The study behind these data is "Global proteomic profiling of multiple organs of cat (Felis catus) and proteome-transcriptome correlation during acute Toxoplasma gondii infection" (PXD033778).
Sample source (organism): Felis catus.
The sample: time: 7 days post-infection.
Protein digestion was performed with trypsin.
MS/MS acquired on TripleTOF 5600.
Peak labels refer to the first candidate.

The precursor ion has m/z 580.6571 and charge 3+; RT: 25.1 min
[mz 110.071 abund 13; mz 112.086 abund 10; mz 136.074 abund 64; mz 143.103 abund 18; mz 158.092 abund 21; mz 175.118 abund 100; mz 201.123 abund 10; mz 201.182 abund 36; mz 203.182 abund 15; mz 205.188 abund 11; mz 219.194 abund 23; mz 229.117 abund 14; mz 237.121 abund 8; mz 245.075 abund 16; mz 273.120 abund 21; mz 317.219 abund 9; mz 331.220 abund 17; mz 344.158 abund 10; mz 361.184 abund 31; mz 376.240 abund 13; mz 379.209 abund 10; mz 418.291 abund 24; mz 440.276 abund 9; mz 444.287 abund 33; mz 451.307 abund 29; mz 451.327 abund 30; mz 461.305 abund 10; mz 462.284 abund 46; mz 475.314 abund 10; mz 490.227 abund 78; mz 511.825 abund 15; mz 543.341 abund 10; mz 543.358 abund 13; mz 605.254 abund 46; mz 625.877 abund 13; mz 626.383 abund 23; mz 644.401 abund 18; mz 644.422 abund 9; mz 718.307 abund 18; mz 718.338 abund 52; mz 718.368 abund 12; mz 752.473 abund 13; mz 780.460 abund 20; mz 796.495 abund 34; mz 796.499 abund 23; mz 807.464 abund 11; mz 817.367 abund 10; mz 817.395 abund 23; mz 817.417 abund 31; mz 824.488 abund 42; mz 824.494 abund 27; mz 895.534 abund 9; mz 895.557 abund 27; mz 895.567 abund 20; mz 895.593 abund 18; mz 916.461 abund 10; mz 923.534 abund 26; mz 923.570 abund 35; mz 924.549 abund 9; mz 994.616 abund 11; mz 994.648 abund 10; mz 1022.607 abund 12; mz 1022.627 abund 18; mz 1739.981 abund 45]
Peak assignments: imm(R-NH3) 112.086; imm(Y) 136.074; y(1)-NH3 158.092; y(1) 175.118; internal VT 201.123; internal LD 229.117; internal DE 245.075; y(2)-NH3 273.120; b(3)^2 331.220; y(3)-NH3 344.158; y(3) 361.184; b(5)^2 462.284; y(4) 490.227; b(6)^2 511.825; b(2)-NH3 543.358; y(5) 605.254; b(8)^2 625.877; b(3)-NH3 644.401; y(6) 718.338; a(4) 796.499; b(4)-NH3 807.464; y(7) 817.395; b(4) 824.494; a(5) 895.567; y(8) 916.461; b(5) 923.570; b(6) 1022.627
Candidates:
  (+304.21)-RVTYVVLDEADR (0.99)
PTMs: an iTRAQ 8-plex tag on the N-terminus | Elemental formula: C69[13C]7H126N21[15N]O24 | Monoisotopic mass: 1738.9521 Da | Error: -1.5 ppm | Bonds covered: 8 of 11 | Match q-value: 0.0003 | Source protein: Probable ATP-dependent RNA helicase DDX46 (DDX46, A0ABI7ZQW6) | Neutral mass: 1738.949 Da | Order not shown by the fragments: R1-T3, A10-D11